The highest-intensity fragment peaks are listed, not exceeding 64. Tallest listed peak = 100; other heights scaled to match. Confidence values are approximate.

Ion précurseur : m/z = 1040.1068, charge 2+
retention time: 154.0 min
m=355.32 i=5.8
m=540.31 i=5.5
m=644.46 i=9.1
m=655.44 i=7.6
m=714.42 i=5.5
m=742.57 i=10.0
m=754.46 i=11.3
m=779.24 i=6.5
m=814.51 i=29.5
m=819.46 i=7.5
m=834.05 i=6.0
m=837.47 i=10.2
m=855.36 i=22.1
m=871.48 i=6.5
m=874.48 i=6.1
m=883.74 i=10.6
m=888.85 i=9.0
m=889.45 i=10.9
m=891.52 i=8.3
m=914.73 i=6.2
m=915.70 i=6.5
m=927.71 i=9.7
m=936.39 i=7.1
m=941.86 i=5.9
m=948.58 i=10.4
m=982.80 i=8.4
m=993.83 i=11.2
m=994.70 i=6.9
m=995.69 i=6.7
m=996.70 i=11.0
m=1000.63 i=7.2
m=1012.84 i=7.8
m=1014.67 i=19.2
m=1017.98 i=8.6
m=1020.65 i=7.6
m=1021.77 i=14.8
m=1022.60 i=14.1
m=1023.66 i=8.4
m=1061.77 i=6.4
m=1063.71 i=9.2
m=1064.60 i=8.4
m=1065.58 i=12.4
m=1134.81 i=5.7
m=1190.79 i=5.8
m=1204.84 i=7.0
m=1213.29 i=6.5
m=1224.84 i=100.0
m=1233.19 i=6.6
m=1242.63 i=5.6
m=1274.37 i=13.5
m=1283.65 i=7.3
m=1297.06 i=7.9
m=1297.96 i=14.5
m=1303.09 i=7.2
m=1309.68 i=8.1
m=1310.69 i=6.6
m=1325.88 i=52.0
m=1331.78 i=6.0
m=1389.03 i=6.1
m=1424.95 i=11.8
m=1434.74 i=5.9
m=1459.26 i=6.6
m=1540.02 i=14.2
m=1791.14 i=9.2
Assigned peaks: {"644.46": "y6", "814.51": "y8 +GI", "927.71": "y9 +L", "1014.67": "y10 +S", "1224.84": "y12 +PL", "1325.88": "y13 +T", "1424.95": "y14 +V", "1540.02": "y15 +D", "883.74": "y17²⁺ +LL", "982.80": "y19²⁺ +VV", "540.31": "b5", "655.44": "b6 +D", "754.46": "b7 +V", "1065.58": "b10 +TPL", "1791.14": "b17", "996.70": "y10-H2O", "837.47": "b8-H2O", "1134.81": "b11-H2O"}
Top hit: DVVLLDVTPLSLGIEILGGR
ID confidence: confident, 99%
Could also be: none in contention
PTMs: none
Mass error: +0.2 ppm
Share of listed intensity explained: 47%
Backbone bonds with an ion: 11 of 19
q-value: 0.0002
Protein match: Chaperone protein DnaK (dnaK, A6QHC3)
Location: 358-377
Protein's organism: Staphylococcus aureus
Order not fixed by the main ion series: P9-L10, G13-I14, E15-L17, G18-R20

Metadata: The origin of the sample is Staphylococcus aureus subsp. aureus str. Newman. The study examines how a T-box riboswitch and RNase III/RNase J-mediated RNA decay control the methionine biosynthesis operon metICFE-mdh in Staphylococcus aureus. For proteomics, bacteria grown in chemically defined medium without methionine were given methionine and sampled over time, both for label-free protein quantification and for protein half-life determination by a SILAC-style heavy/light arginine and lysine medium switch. The sample was digested using trypsin. The fragmentation method was CID. Low-resolution MS/MS; allow 0.5 m/z on fragment masses.